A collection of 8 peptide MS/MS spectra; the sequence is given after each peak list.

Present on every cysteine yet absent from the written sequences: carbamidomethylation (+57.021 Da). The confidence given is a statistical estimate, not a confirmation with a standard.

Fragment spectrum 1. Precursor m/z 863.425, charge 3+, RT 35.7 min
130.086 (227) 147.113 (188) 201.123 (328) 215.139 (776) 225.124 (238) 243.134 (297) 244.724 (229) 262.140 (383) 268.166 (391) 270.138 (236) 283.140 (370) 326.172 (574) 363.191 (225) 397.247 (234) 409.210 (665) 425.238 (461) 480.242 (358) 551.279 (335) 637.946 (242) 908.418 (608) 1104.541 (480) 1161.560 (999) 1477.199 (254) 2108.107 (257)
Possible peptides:
- ELTVANPAVLGTNM(ox)GPVNDQAAFDK	90%
Annotation:
| m/z | ion |
|---|---|
| 1161.560 | y11 |
| 215.139 | a2 |
| 409.210 | y3 |
| 908.418 | y8 |
| 326.172 | b3-H2O |
| 1104.541 | y10 |
| 425.238 | b4-H2O |
| 268.166 | PAV internal |
| 262.140 | y2 |
| 283.140 | ANP internal |
| 480.242 | y4 |
| 551.279 | y5 |
| 201.123 | TV internal |
| 243.134 | b2 |
| 225.124 | b2-H2O |
| 130.086 | y1-NH3 |
| 147.113 | y1 |

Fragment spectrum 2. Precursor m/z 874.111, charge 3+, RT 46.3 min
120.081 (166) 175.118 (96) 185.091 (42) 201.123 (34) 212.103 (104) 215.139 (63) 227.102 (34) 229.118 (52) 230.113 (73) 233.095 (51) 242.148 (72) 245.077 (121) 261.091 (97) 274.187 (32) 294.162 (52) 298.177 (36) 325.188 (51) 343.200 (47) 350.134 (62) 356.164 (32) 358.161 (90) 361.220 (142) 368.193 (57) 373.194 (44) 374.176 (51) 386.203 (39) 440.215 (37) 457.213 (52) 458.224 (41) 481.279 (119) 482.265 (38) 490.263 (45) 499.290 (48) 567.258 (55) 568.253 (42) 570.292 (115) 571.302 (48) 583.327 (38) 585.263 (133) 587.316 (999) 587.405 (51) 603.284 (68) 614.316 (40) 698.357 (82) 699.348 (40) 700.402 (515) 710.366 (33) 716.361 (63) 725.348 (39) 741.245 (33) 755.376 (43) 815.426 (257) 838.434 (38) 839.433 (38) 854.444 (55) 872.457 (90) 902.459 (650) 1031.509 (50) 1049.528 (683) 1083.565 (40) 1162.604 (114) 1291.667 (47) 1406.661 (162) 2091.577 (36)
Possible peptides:
- EMLQTIGVQTIDELFSDIPESVR	98%
Annotation:
| m/z | ion |
|---|---|
| 587.316 | y5 |
| 1049.528 | y9 |
| 902.459 | y8 |
| 700.402 | y6 |
| 815.426 | y7 |
| 120.081 | Imm-F |
| 361.220 | y3 |
| 585.263 | b5-H2O |
| 245.077 | DE internal |
| 570.292 | y5-NH3 |
| 1162.604 | y10 |
| 212.103 | QT-H2O internal |
| 261.091 | b2 |
| 175.118 | y1 |
| 358.161 | IDE internal |
| 872.457 | b8 |
| 698.357 | b6-H2O |
| 230.113 | QT internal |
| 242.148 | LQ internal |
| 603.284 | b5 |
| 716.361 | b6 |
| 215.139 | TI internal |
| 350.134 | FSD internal |
| 854.444 | b8-H2O |
| 229.118 | ID internal |
| 294.162 | y5^2 |
| 233.095 | a2 |
| 374.176 | b3 |
| 325.188 | LQT-H2O internal |
| 1031.509 | y9-H2O |
| 1291.667 | y11 |
| 343.200 | LQT internal |
| 490.263 | y4 |
| 373.194 | MLQ internal |
| 755.376 | b7-H2O |
| 458.224 | QTID internal |
| 699.348 | b6-NH3 |
| 1083.565 | b10-H2O |
| 386.203 | GVQT internal |
| 201.123 | ID-CO internal |
| 227.102 | PE internal |
| 274.187 | y2 |
| 356.164 | b3-H2O |

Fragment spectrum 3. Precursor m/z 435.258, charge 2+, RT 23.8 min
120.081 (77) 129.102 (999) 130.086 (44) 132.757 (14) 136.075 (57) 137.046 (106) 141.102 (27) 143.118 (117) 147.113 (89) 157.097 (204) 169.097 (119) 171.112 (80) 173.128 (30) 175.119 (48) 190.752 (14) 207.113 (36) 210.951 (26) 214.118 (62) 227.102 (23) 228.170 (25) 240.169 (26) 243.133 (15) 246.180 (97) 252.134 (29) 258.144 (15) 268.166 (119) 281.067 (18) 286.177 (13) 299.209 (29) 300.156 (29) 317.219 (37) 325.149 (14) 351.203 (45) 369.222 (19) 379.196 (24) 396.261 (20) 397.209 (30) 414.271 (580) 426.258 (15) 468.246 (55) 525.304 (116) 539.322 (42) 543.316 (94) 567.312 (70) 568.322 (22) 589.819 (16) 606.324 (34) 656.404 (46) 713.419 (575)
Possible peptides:
- GVGLEPAVK	99%
Annotation:
| m/z | ion |
|---|---|
| 129.102 | a2 |
| 414.271 | y4 |
| 713.419 | y7 |
| 157.097 | b2 |
| 169.097 | PA internal |
| 268.166 | PAV internal |
| 143.118 | GL-CO internal |
| 525.304 | y5-H2O |
| 246.180 | y2 |
| 543.316 | y5 |
| 147.113 | y1 |
| 171.112 | GL internal |
| 214.118 | b3 |
| 656.404 | y6 |
| 130.086 | y1-NH3 |
| 317.219 | y3 |
| 606.324 | b7-H2O |
| 397.209 | GLEP internal |
| 300.156 | GLE internal |
| 299.209 | y3-H2O |
| 141.102 | PA-CO internal |
| 228.170 | y2-H2O |
| 227.102 | EP internal |
| 396.261 | y4-H2O |
| 243.133 | LE internal |
| 426.258 | precursor-H2O^2 |

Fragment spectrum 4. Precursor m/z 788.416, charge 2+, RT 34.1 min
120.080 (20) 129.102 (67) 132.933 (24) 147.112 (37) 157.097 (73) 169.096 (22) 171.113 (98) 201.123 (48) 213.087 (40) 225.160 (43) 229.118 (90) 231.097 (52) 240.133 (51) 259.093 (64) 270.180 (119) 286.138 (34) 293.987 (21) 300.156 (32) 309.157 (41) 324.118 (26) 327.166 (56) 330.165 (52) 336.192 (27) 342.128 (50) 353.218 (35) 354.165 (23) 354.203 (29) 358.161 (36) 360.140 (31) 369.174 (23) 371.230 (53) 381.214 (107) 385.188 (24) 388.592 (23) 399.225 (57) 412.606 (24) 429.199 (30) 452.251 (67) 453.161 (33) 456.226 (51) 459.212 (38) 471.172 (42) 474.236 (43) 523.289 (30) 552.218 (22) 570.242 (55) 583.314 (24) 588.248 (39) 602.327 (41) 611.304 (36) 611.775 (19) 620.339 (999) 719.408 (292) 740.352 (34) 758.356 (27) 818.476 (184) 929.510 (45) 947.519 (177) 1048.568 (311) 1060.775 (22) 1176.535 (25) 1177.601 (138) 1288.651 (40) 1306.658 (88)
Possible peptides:
- LGVEETEVVPAASFK	99%
Annotation:
| m/z | ion |
|---|---|
| 620.339 | y6 |
| 1048.568 | y10 |
| 719.408 | y7 |
| 818.476 | y8 |
| 947.519 | y9 |
| 1177.601 | y11 |
| 270.180 | b3 |
| 381.214 | y3 |
| 171.113 | b2 |
| 229.118 | VE internal |
| 1306.658 | y12 |
| 157.097 | GV internal |
| 129.102 | y1-H2O |
| 452.251 | y4 |
| 259.093 | EE internal |
| 399.225 | b4 |
| 327.166 | PAAS internal |
| 371.230 | a4 |
| 231.097 | ET internal |
| 330.165 | TEV internal |
| 240.133 | PAA internal |
| 342.128 | EET-H2O internal |
| 201.123 | VE-CO internal |
| 929.510 | y9-H2O |
| 474.236 | PAASF internal |
| 602.327 | y6-H2O |
| 213.087 | ET-H2O internal |
| 1288.651 | y12-H2O |
| 147.112 | y1 |
| 611.304 | b6-H2O |
| 358.161 | VEE internal |
| 286.138 | GVE internal |
| 740.352 | b7-H2O |
| 360.140 | EET internal |
| 523.289 | y5 |
| 758.356 | b7 |
| 169.096 | PA internal |
| 120.080 | Imm-F |

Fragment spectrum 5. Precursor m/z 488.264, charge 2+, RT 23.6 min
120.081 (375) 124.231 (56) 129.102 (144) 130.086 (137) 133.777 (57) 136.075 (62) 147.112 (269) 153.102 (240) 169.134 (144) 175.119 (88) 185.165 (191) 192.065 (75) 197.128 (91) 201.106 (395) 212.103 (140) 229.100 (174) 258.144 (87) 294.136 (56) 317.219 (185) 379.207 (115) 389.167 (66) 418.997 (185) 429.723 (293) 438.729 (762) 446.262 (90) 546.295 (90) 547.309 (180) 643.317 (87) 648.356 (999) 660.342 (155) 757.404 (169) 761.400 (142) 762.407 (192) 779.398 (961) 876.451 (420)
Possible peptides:
- VPMTTEGLK	99%
Annotation:
| m/z | ion |
|---|---|
| 648.356 | y6 |
| 779.398 | y7 |
| 438.729 | y8^2 |
| 876.451 | y8 |
| 201.106 | PM-CO internal |
| 429.723 | y8-H2O^2 |
| 147.112 | y1 |
| 317.219 | y3 |
| 547.309 | y5 |
| 229.100 | PM internal |
| 129.102 | y1-H2O |
| 169.134 | a2 |
| 130.086 | y1-NH3 |
| 197.128 | b2 |
| 446.262 | y4 |
| 389.167 | TTEG internal |

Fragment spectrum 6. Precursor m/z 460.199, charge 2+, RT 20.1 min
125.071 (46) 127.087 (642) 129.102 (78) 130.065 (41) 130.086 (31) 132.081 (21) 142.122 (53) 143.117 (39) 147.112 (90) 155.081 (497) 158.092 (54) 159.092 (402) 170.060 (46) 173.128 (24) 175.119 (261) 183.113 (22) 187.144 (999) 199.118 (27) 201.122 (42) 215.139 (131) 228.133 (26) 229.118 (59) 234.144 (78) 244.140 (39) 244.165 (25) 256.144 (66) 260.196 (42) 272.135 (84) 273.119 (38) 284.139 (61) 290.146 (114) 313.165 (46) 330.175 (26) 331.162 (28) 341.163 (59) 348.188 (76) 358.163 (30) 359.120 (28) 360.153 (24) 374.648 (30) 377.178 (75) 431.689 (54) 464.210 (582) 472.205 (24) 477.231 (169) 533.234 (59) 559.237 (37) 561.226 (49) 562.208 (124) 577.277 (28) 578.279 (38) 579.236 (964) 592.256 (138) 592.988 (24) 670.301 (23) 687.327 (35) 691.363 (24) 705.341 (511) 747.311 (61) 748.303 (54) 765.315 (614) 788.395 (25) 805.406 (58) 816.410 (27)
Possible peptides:
- GPWDSSDR	99%
Annotation:
| m/z | ion |
|---|---|
| 579.236 | y5 |
| 127.087 | a2 |
| 765.315 | y6 |
| 464.210 | y4 |
| 155.081 | b2 |
| 159.092 | Imm-W |
| 175.119 | y1 |
| 562.208 | y5-NH3 |
| 290.146 | y2 |
| 272.135 | y2-H2O |
| 377.178 | y3 |
| 256.144 | PW-CO internal |
| 284.139 | PW internal |
| 747.311 | y6-H2O |
| 341.163 | b3 |
| 158.092 | y1-NH3 |
| 431.689 | y7^2 |
| 561.226 | y5-H2O |
| 313.165 | a3 |
| 273.119 | y2-NH3 |
| 374.648 | y6-NH3^2 |
| 360.153 | y3-NH3 |

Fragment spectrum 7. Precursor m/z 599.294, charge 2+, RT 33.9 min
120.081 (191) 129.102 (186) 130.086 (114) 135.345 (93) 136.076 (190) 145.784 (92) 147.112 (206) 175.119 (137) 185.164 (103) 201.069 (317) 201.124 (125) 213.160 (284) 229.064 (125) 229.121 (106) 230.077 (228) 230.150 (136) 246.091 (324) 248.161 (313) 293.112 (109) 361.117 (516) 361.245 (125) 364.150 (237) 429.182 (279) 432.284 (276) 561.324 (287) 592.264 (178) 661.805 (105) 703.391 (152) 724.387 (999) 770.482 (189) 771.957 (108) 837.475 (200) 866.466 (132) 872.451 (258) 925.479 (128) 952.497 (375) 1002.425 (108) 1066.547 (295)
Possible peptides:
- MNDIYEALTK	99%
Annotation:
| m/z | ion |
|---|---|
| 724.387 | y6 |
| 361.117 | b3 |
| 952.497 | y8 |
| 246.091 | b2 |
| 248.161 | y2 |
| 1066.547 | y9 |
| 561.324 | y5 |
| 432.284 | y4 |
| 364.150 | YEA internal |
| 230.077 | ND internal |
| 147.112 | y1 |
| 837.475 | y7 |
| 136.076 | Imm-Y |
| 129.102 | y1-H2O |
| 230.150 | y2-H2O |
| 229.064 | b2-NH3 |
| 361.245 | y3 |
| 130.086 | y1-NH3 |
| 293.112 | YE internal |

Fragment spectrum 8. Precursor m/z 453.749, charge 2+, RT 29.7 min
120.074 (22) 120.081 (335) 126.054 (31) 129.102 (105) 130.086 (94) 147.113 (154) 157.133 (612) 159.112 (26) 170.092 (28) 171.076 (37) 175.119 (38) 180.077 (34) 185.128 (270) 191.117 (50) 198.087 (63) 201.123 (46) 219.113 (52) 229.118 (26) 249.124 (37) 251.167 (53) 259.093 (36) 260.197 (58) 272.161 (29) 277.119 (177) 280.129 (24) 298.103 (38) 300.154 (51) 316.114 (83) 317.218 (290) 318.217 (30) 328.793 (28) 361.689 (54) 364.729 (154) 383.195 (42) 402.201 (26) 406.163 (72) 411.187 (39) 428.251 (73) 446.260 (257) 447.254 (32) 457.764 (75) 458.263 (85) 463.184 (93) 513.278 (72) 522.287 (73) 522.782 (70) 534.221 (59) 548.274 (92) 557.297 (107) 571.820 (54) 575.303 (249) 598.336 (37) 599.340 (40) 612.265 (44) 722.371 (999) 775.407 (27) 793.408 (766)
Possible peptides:
- LAFEEGLK	99%
Annotation:
| m/z | ion |
|---|---|
| 722.371 | y6 |
| 793.408 | y7 |
| 157.133 | a2 |
| 120.081 | Imm-F |
| 317.218 | y3 |
| 185.128 | b2 |
| 446.260 | y4 |
| 575.303 | y5 |
| 277.119 | FE internal |
| 147.113 | y1 |
| 557.297 | y5-H2O |
| 129.102 | y1-H2O |
| 130.086 | y1-NH3 |
| 463.184 | FEEG internal |
| 316.114 | EEG internal |
| 428.251 | y4-H2O |
| 406.163 | FEE internal |
| 260.197 | y2 |
| 361.689 | y6^2 |
| 219.113 | AF internal |
| 300.154 | EGL internal |
| 191.117 | AF-CO internal |
| 298.103 | EEG-H2O internal |
| 249.124 | FE-CO internal |
| 259.093 | EE internal |

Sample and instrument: Cleaved with trypsin. Acquisition details: instrument Q Exactive HF, fragmentation HCD.